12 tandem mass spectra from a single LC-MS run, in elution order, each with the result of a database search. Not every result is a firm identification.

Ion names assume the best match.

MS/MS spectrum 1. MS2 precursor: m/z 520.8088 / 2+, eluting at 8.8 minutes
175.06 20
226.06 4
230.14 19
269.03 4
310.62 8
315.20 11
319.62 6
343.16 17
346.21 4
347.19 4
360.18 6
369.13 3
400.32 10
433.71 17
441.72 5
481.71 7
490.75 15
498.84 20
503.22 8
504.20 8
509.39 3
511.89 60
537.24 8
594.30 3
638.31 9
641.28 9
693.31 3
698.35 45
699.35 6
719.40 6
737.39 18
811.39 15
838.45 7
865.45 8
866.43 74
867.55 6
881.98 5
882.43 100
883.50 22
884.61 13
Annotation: y1+ at 175.06 | a1+ at 315.20 | b4++ at 319.62 | b1+ at 343.16 | b5++ at 369.13 | b2+ at 400.32 | b6++ at 433.71 | y4+ at 504.20 | a3+ at 509.39 | p-H2O++ at 511.89 | b3+ at 537.24 | b4+ at 638.31 | y5+ at 641.28 | y6+ at 698.35 | y6+ iso1 at 699.35 | b5-H2O+ at 719.40 | b5+ at 737.39 | a6+ at 838.45 | b6+ at 866.43 | b6+ iso1 at 867.55
Candidate: [TMT6plex]-IGHTVER [firm]
Mods: a TMT 6/10/11-plex tag on the N-terminus
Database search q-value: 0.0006
Source protein: Large ribosomal subunit protein uL30 (rpmD, P0AG53)
Species: Escherichia coli
Observed mass: 1039.603 Da

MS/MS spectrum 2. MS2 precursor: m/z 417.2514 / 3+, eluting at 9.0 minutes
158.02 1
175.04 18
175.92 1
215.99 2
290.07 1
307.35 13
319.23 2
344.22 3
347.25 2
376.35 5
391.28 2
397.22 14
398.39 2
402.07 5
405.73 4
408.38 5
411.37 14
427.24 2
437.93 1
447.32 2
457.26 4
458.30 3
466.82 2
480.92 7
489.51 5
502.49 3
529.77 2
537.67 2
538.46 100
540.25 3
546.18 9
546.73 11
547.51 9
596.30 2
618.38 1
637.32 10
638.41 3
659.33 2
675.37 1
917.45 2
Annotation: y1+ at 175.04 | y2+ at 290.07 | b3++ at 307.35 | y5++ at 319.23 | b1+ at 344.22 | y6++ at 397.22 | p-H2O+++ at 411.37 | b2+ at 457.26 | b6++ at 480.92 | b7++ at 538.46 | y4+ at 540.25 | b3-NH3+ at 596.30 | y5+ at 637.32 | y5+ iso1 at 638.41
Candidate: [TMT6plex]-NIRPLHDR [firm]
Mods: a TMT 6/10/11-plex tag on the N-terminus
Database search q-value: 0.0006
Source protein: Co-chaperonin GroES (groES, P0A6G1)
Species: Escherichia coli
Observed mass: 1248.732 Da

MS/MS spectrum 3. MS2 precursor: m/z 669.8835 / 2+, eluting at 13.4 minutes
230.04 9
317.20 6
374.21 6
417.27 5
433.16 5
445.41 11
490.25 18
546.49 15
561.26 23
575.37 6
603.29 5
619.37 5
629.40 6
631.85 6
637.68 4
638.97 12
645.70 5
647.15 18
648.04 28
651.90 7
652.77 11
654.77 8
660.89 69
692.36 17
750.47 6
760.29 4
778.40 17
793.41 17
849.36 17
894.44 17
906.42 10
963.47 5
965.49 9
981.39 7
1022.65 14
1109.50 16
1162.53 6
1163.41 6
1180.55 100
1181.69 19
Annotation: b1+ at 317.20 | b2+ at 374.21 | a3+ at 417.27 | y2+ at 433.16 | b3+ at 445.41 | y3+ at 490.25 | y4+ at 561.26 | a5+ at 619.37 | b5-H2O+ at 629.40 | p-H2O++ at 660.89 | y5+ at 692.36 | b6-H2O+ at 760.29 | b6+ at 778.40 | y6+ at 793.41 | b7+ at 849.36 | y7+ at 894.44 | b8+ at 906.42 | b9+ at 963.47 | y8+ at 965.49 | y9+ at 1022.65
Candidate: [TMT6plex]-SGATTMAGGK[TMT6plex] [firm]
Mods: a TMT 6/10/11-plex tag on the N-terminus and a TMT 6/10/11-plex tag on K10
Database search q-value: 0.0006
Source protein: Glycerol dehydrogenase (gldA, P0A9S5)
Species: Escherichia coli
Observed mass: 1337.752 Da

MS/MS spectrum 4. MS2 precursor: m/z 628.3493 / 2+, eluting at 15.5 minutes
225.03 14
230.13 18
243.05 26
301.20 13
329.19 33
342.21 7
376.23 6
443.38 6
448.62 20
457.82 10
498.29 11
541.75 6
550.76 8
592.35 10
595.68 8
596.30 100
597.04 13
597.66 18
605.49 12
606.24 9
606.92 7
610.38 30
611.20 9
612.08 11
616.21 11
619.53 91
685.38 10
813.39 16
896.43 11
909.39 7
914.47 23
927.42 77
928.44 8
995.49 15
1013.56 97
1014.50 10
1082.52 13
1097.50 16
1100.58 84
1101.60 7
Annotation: y2-H2O+ at 225.03 | y2+ at 243.05 | a1+ at 301.20 | b1+ at 329.19 | y3+ at 342.21 | y4+ at 443.38 | p-H2O++ at 619.53 | b5+ at 685.38 | b6+ at 813.39 | b7-H2O+ at 896.43 | y9-H2O+ at 909.39 | b7+ at 914.47 | y9+ at 927.42 | y9+ iso1 at 928.44 | b8-H2O+ at 995.49 | b8+ at 1013.56 | b8+ iso1 at 1014.50 | b9-H2O+ at 1082.52 | b9+ at 1100.58 | b9+ iso1 at 1101.60
Candidate: [TMT6plex]-VPTGTQTVSH [firm]
Mods: a TMT 6/10/11-plex tag on the N-terminus
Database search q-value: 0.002
Source protein: Nucleoside permease NupG (nupG, P0AFF4)
Species: Escherichia coli
Observed mass: 1254.684 Da

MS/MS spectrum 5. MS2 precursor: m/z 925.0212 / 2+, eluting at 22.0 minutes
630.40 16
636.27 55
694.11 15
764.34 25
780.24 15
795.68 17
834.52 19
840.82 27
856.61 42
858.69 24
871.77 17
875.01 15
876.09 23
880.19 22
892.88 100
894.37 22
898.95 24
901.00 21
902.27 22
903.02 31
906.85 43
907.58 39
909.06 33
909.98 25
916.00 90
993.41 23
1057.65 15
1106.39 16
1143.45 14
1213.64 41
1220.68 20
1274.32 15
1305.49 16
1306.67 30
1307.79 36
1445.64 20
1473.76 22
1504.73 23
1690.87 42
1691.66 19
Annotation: y3+ at 636.27 | b6+ at 856.61 | p-H2O++ at 916.00 | y7+ at 993.41 | b10+ at 1213.64 | y9+ at 1220.68 | b12+ at 1473.76 | y12+ at 1504.73
Candidate: [TMT6plex]-DGNLNLTGQAPYK[TMT6plex] [firm]
Mods: a TMT 6/10/11-plex tag on the N-terminus and a TMT 6/10/11-plex tag on K13
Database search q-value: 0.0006
Source protein: Cytoskeleton protein RodZ (rodZ, Q7ABM8)
Species: Escherichia coli
Observed mass: 1848.028 Da

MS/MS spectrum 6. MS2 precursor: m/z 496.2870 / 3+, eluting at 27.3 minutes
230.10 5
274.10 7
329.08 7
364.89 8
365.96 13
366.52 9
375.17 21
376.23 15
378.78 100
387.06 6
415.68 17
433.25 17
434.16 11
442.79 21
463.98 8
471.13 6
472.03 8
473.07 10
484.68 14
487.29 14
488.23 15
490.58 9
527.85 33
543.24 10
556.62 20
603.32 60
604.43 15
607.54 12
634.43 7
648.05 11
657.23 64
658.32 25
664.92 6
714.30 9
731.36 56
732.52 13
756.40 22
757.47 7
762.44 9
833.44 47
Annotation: y2+ at 274.10 | y6++ at 366.52 | y3+ at 375.17 | b5++ at 378.78 | y7++ at 415.68 | b6++ at 442.79 | y8++ at 473.07 | y4+ at 488.23 | b3+ at 543.24 | y5+ at 603.32 | y5+ iso1 at 604.43 | b9++ at 607.54 | b10-H2O++ at 648.05 | b4+ or b10++ at 657.23 | y6-NH3+ at 714.30 | y6+ at 731.36 | y6+ iso1 at 732.52 | b5+ at 756.40 | b5+ iso1 at 757.47
Candidate: [TMT6plex]-ELANVQDLTVR [firm]
Mods: a TMT 6/10/11-plex tag on the N-terminus
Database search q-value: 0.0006
Source protein: Ribose import binding protein RbsB (rbsB, P02925)
Species: Escherichia coli
Observed mass: 1485.839 Da

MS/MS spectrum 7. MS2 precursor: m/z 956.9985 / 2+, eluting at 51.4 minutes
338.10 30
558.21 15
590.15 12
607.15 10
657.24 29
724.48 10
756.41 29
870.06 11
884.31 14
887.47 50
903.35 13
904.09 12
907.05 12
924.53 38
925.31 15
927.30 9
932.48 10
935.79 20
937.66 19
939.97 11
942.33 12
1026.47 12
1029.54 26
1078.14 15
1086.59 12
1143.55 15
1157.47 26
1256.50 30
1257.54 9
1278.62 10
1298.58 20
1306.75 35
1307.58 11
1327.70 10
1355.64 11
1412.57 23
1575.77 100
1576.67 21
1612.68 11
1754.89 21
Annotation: y2+ at 338.10 | b4+ at 558.21 | y5-NH3+ at 590.15 | y5+ at 607.15 | b5+ at 657.24 | b6+ at 756.41 | y8+ at 884.31 | b7+ at 887.47 | y10+ at 1026.47 | b9+ at 1029.54 | b10+ at 1086.59 | b11+ at 1143.55 | y11+ at 1157.47 | y12+ at 1256.50 | y12+ iso1 at 1257.54 | a12+ at 1278.62 | b12+ at 1306.75 | b12+ iso1 at 1307.58 | y13+ at 1355.64 | y14+ at 1412.57 | b15+ at 1575.77 | b15+ iso1 at 1576.67 | y16+ at 1612.68
Candidate: [TMT6plex]-ASLGVVMAAGGYPGDYR [firm]
Mods: a TMT 6/10/11-plex tag on the N-terminus
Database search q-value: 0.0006
Source protein: Phosphoribosylamine--glycine ligase (purD, Q8X612)
Species: Escherichia coli
Observed mass: 1911.982 Da

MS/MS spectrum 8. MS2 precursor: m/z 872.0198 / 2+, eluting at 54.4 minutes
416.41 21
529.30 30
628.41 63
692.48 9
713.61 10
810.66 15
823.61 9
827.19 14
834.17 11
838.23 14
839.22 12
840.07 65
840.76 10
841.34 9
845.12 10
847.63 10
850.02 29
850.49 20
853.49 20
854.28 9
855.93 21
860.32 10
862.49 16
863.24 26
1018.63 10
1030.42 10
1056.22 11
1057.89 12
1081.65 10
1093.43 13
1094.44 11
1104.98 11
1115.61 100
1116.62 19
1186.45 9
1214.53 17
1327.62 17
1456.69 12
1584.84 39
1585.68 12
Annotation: b2+ at 416.41 | b3+ at 529.30 | b4+ at 628.41 | a7+ at 853.49 | y5+ at 862.49 | p-H2O++ at 863.24 | y7+ at 1018.63 | y8+ at 1115.61 | y8+ iso1 at 1116.62 | y9+ at 1214.53 | y10+ at 1327.62 | y11+ at 1456.69
Candidate: [TMT6plex]-GEIVPGVATQWK[TMT6plex] [firm]
Mods: a TMT 6/10/11-plex tag on the N-terminus and a TMT 6/10/11-plex tag on K12
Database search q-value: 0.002
Source protein: Periplasmic murein peptide-binding protein MppA (mppA, P77348)
Species: Escherichia coli
Observed mass: 1742.025 Da

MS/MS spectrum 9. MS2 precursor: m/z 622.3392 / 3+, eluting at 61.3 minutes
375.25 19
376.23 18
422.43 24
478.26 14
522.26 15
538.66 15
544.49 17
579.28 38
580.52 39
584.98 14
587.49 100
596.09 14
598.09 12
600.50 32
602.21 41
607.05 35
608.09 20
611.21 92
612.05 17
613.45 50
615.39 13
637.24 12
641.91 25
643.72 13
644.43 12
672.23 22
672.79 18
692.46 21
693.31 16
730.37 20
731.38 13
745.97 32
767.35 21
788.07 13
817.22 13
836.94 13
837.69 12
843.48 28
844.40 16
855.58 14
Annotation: y3+ at 375.25 | y4+ at 522.26 | y5+ at 579.28 | b9++ at 587.49 | y6+ at 692.46 | b5+ at 730.37 | b12++ at 745.97 | b6+ at 843.48 | b6+ iso1 at 844.40
Candidate: [TMT6plex]-ETAQAISNELGFTVR [good]
Mods: a TMT 6/10/11-plex tag on the N-terminus
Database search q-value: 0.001
Source protein: DNA-binding transcriptional repressor YiaJ (yiaJ, P37671)
Species: Escherichia coli
Observed mass: 1863.996 Da

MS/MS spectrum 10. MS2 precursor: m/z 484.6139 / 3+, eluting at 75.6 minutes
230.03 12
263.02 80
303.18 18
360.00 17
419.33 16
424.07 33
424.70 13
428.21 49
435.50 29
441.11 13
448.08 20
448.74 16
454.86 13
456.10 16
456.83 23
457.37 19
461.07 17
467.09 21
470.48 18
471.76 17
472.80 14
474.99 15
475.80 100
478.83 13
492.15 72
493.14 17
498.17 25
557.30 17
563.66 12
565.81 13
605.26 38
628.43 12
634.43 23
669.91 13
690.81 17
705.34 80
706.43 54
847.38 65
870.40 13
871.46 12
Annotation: y5++ or b3++ at 303.18 | y8++ or b6++ at 424.07 | b7-H2O++ at 471.76 | p-H2O+++ at 478.83 | y4+ at 492.15 | y4+ iso1 at 493.14 | b9++ at 565.81 | y5+ or b3+ at 605.26 | y8+ or b6+ at 847.38
Candidate: [TMT6plex]-FVEGGQLGIFR [good]
Mods: a TMT 6/10/11-plex tag on the N-terminus
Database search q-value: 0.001
Source protein: Hydrogenase-1 large chain (hyaB, P0ACD8)
Species: Escherichia coli
Observed mass: 1450.820 Da

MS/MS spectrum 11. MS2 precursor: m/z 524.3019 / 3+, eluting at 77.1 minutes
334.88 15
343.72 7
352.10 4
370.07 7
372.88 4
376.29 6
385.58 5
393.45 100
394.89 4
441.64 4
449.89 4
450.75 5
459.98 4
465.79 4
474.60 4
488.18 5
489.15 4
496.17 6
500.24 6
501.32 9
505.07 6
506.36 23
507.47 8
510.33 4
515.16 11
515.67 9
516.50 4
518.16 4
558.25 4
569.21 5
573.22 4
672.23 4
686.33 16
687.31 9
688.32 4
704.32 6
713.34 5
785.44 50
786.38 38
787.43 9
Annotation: y7++ at 393.45 | y5+ at 573.22 | y6+ at 672.23 | y7+ at 785.44
Candidate: [TMT6plex]-MVNLVIVSHSSR [fair]
Observed mass: 1569.884 Da

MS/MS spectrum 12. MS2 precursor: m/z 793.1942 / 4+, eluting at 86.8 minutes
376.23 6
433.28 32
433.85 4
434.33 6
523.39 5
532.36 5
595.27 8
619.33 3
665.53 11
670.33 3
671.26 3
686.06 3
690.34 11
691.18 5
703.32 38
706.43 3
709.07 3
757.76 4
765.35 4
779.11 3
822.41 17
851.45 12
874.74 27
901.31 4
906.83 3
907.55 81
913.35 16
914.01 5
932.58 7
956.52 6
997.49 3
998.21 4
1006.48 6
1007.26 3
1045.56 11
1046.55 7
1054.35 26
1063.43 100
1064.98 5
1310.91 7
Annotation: y1+ at 376.23 | y2+ at 433.28 | y8++ at 523.39 | y3+ at 532.36 | y4+ at 619.33 | b11++ at 690.34 | y5+ at 706.43 | b15++ at 874.74 | b17-H2O++ at 997.49 | b17++ at 1006.48 | y8+ at 1045.56 | y8+ iso1 at 1046.55 | b18-H2O++ at 1054.35 | b18++ at 1063.43
Candidate: [TMT6plex]-GEATAHLIEDIPTGIYTIPEISSVGK[TMT6plex] [good]
Mods: a TMT 6/10/11-plex tag on the N-terminus and a TMT 6/10/11-plex tag on K26
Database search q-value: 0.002
Source protein: Soluble pyridine nucleotide transhydrogenase (sthA, Q8X727)
Species: Escherichia coli
Observed mass: 3168.748 Da

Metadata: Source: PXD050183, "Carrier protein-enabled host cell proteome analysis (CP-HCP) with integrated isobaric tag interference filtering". Source organism: Escherichia coli. Experimental condition: strain: DH5-alpha; material: cell lysate digest; medium: LB broth. Enzyme used for proteolysis: trypsin. Fragment spectra were generated by CID and measured on Orbitrap Fusion. The fragment scans are low resolution (about ±0.5 m/z).